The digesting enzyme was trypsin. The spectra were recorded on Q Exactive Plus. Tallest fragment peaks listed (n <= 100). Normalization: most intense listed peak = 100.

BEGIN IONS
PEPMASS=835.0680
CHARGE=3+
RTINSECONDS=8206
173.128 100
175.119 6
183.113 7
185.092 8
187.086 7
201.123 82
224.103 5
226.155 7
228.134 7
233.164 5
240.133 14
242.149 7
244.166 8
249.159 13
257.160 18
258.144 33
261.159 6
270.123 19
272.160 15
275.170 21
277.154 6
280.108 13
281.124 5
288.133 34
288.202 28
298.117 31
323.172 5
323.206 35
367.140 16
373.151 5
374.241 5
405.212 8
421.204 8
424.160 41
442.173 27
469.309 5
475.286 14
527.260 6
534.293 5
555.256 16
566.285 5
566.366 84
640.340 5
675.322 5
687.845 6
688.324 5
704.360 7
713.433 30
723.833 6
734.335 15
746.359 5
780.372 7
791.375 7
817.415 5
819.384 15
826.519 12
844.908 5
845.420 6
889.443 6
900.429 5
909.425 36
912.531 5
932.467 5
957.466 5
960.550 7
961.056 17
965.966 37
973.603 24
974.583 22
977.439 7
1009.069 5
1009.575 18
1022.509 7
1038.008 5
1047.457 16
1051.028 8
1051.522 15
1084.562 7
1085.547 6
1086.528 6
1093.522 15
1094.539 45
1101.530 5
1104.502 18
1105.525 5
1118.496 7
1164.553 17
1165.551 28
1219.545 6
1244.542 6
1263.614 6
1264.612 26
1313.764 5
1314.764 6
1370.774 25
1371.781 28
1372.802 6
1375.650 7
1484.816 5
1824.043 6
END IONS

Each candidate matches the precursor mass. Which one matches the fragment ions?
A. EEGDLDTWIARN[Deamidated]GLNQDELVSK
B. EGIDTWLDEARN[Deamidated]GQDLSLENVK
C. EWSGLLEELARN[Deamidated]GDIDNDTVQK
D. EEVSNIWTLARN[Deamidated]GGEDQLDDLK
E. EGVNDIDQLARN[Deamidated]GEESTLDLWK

Candidate C: EWSGLLEELARN[Deamidated]GDIDNDTVQK.

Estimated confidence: 98%
Matched peaks: 275.170 -> y2; 374.241 -> y3; 475.286 -> y4; 704.360 -> y6; 819.384 -> y7; 932.467 -> y8; 1104.502 -> y10; 1219.545 -> y11; 1375.650 -> y12; 688.324 -> y12++; 723.833 -> y13++; 780.372 -> y14++; 844.908 -> y15++; 909.425 -> y16++; 965.966 -> y17++; 1022.509 -> y18++; 1051.028 -> y19++; 1094.539 -> y20++; 900.429 -> b16++; 957.466 -> b17++; 257.160 -> y2-H2O; 258.144 -> y2-NH3; 1085.547 -> y20-H2O++; 298.117 -> b2-H2O; 442.173 -> b4-H2O; 555.256 -> b5-H2O; 288.133 -> a2; 1051.522 -> y19++ 13C